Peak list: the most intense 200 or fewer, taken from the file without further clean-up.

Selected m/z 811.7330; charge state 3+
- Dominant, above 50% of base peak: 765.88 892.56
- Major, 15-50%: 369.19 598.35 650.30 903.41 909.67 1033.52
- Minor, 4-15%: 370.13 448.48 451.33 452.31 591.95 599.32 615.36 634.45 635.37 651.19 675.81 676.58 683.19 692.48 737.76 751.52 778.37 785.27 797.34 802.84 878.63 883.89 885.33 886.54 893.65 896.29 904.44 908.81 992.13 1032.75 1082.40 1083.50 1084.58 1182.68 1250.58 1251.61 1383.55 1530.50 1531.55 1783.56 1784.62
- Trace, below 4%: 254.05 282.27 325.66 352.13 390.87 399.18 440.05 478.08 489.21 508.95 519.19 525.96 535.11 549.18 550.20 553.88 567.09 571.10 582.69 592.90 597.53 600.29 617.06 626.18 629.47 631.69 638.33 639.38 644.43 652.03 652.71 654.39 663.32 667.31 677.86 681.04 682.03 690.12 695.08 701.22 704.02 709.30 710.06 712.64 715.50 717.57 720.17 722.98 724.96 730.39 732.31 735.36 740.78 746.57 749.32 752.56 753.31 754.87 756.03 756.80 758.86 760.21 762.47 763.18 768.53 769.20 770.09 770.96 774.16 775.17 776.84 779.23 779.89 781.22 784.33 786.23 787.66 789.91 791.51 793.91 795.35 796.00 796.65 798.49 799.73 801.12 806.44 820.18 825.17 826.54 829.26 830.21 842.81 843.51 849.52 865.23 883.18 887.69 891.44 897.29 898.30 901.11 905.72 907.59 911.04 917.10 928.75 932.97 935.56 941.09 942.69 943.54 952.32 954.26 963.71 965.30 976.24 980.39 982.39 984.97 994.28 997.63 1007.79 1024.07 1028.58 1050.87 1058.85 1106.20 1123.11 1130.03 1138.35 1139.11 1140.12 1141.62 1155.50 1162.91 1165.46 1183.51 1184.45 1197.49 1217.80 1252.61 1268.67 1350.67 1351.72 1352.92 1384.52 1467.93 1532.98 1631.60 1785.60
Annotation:
mz,ion
254.05,y2-H2O
369.19,y3
370.13,y3 isotope
525.96,y10 2+
615.36,b2
650.30,y6
651.19,y6 isotope
692.48,b9 2+
765.88,b10 2+
842.81,b12 2+
892.56,b13 2+
903.41,y9
904.44,y9 isotope
909.67,y17 2+
980.39,b5
1032.75,b16 2+
1130.03,b18 2+
1165.46,y11
1383.55,b9
1384.52,b9 isotope
1530.50,b10
1531.55,b10 isotope
1783.56,b13
1784.62,b13 isotope
Match: [TMTpro]-YFSYDC[Carbamidomethyl]GADFPGVPLAPPR (99%)
Modified residues: a TMTpro tag on the N-terminus and carbamidomethylation on C6; Intensity explained: 41%; Backbone bonds with an ion: 9 of 18; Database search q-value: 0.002; Organism: Homo sapiens; Precursor neutral mass: 2432.177 Da

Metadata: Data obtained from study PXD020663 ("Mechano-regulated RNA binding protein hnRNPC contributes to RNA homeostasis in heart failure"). The sample comes from Homo sapiens. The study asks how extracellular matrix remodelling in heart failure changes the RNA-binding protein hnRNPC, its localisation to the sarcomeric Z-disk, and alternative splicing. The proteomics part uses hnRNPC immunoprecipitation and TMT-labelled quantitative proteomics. FASP tryptic digestion, TMTpro 16-plex or TMT 10-plex labelling, basic reversed-phase prefractionation into 10 concatenated fractions, nanoLC on C18 Orbitrap Fusion Lumos, data-dependent SPS-MS3 reporter quantitation. Enzyme: trypsin. Mass spectrometer Orbitrap Fusion Lumos, fragmentation CID. Fragment m/z values are accurate only to about 0.5.